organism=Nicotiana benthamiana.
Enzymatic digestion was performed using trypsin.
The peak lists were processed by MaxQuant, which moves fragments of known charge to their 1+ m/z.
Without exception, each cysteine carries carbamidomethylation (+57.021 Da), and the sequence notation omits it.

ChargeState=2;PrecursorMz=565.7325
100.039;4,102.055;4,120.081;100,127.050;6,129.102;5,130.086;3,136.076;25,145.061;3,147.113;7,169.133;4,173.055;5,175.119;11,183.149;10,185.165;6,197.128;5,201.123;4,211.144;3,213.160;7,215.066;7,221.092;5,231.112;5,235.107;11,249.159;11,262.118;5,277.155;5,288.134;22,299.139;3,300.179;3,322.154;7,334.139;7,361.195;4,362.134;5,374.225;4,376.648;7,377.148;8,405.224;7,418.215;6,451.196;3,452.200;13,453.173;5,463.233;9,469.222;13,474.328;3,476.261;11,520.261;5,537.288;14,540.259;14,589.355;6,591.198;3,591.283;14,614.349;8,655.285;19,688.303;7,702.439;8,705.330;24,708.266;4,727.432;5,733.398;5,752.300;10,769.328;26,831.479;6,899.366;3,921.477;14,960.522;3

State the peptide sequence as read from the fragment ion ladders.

Precursor m/z = 565.7325, charge = 2+, neutral mass = 1129.450 Da.

From the C-terminus, the y series, with water plus one proton (19.018) as its origin:
y1 175.119: +156.101 = R
y2 322.154: +147.035 = M(+15.99)
y3 469.222: +147.068 = F
y4 540.259: +71.037 = A
y5 655.285: +115.026 = D
y6 769.328: +114.043 = N
Taking the last y ion from MH+ leaves 361.13 = an open gap

b series (read from the N-terminus; start 1.007, a proton):
b1 100.039: +99.032 = G with the terminal +42.01
b2 215.066: +115.027 = D
b3 362.134: +147.068 = F
b5 591.198: +229.064 = a gap (could be D + N, in either order)

(ac)-GDFNDAFM(ox)R, calculated mass 1129.450 Da, is the peptide that was matched.

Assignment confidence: 99%
Labelled peaks:
- 120.081: imm. F
- 769.328: y6+
- 705.330: y6-CH4SO+
- 655.285: y5+
- 540.259: y4+
- 469.222: y3+
- 452.200: y3-NH3+
- 476.261: y4-CH4SO+
- 175.119: y1+
- 752.300: y6-NH3+
- 377.148: int. DFN
- 322.154: y2+
- 215.066: b2+
- 405.224: y3-CH4SO+
- 334.139: a3+
- 362.134: b3+
- 262.118: y4-NH3++
- 100.039: b1+
- 591.198: b5+
- 899.366: y7-NH3+